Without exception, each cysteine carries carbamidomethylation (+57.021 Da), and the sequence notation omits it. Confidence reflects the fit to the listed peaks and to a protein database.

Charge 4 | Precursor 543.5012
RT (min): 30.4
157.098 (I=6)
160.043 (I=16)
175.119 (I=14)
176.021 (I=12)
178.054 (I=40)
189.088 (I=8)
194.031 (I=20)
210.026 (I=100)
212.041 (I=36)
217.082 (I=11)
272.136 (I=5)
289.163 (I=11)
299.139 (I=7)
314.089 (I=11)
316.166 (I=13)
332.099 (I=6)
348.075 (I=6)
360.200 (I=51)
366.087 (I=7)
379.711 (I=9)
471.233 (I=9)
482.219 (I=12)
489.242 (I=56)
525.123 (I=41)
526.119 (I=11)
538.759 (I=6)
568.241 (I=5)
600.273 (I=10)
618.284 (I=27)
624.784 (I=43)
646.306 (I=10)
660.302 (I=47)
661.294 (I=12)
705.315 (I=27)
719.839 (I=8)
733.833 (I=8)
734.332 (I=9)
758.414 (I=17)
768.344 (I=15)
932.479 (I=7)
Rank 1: IW[Oxidation]VHNCHIGDAFSEEANR
Confidence: 70%
Next best: another sequence or form (confidence 30%)
Annotation: 175.119 (y1+), 189.088 (internal SE-CO), 217.082 (internal SE), 272.136 (y2-NH3+), 289.163 (y2+), 316.166 (b2+), 360.200 (y3+), 471.233 (y4-H2O+), 482.219 (b7++), 489.242 (y4+), 538.759 (b8++), 600.273 (y5-H2O+), 618.284 (y5+), 624.784 (b10++), 660.302 (b11++), 705.315 (y6+), 733.833 (b12++), 734.332 (b12++ 13C), 768.344 (b13-H2O++)

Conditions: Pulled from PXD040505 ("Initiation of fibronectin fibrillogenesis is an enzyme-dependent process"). Sample from Homo sapiens. The study asks whether fibronectin fibril formation starts with an enzyme-dependent step before force transmission, namely fibronectin oxidation by lysyl oxidase family members. Mass spectrometry was used to detect oxidation of lysine residues on fibronectin. Proteins reduced with DTT, alkylated with iodoacetamide, trypsin digested in solution or in gel; C18 desalting; reverse-phase nanoLC on a Reprosil capillary; Q Exactive Plus or HF, positive mode, top 10 or top 18 HCD; MaxQuant or Andromeda search with lysine oxidation as a variable modification. Cleaved with trypsin. The spectra were recorded with HCD fragmentation.